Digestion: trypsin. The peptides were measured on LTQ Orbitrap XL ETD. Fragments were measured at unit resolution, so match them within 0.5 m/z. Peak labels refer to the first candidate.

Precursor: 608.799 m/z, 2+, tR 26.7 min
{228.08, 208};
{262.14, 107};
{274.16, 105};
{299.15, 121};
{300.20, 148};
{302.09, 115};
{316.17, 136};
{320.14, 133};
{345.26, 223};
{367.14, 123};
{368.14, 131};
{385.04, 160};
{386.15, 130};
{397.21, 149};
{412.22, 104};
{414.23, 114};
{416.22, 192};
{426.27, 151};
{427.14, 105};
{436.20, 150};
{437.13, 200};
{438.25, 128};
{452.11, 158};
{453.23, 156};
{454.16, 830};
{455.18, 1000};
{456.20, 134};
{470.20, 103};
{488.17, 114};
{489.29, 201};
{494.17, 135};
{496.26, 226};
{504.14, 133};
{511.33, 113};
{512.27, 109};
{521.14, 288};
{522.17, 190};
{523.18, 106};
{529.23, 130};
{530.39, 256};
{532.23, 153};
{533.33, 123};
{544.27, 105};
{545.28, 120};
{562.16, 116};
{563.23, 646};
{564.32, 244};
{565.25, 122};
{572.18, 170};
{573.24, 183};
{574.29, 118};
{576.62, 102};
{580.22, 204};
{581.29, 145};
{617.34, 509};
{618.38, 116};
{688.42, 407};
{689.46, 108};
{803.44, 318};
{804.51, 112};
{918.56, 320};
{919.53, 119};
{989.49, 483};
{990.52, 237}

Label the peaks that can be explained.
y(2) +VR 274.16
y(3) +A 345.26
y(4) +A 416.22
y(5) +N 530.39
y(6) +S 617.34
y(7) +A 688.42
y(8) +D 803.44
y(9) +D 918.56
y(10) +A 989.49
b(2) +LN 228.08
b(3) +A 299.15
b(4) +D 414.23
b(5) +D 529.23
b(4)-NH3 397.21
b(5)-H2O 511.33
y(6) isotope 618.38
y(7) isotope 689.46
y(8) isotope 804.51
y(9) isotope 919.53
y(10) isotope 990.52

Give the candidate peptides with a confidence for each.
LNADDASNAAVR, probability 0.99

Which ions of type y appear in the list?
y2, y3, y4, y5, y6, y7, y8, y9 and y10.

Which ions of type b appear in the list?
b2, b3, b4 and b5.